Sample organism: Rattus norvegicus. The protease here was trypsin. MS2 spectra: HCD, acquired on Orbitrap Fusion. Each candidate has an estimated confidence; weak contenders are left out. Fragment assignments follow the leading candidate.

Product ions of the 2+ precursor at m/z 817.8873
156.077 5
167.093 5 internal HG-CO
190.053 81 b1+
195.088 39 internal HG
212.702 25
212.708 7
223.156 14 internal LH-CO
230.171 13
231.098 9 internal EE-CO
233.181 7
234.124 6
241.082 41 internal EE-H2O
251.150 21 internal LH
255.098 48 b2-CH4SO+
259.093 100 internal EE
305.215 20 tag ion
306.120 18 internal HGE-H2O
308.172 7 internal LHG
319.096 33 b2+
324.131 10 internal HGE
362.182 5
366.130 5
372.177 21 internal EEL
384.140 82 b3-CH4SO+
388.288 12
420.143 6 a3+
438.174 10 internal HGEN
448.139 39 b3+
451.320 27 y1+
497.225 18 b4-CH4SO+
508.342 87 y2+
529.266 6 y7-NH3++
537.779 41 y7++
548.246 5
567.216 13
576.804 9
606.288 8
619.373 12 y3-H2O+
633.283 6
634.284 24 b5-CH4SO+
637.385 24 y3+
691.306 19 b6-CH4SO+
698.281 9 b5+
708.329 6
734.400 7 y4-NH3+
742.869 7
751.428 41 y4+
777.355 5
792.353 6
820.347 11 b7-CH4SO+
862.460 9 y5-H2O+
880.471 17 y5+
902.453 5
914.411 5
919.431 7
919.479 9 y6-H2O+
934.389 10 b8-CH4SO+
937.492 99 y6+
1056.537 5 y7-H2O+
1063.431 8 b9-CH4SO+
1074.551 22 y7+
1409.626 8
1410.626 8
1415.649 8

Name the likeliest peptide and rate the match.
[+42.0106]-M[+15.9949]EELHGENEGK[+304.2071]
Reliability: 99%
Other contenders: none found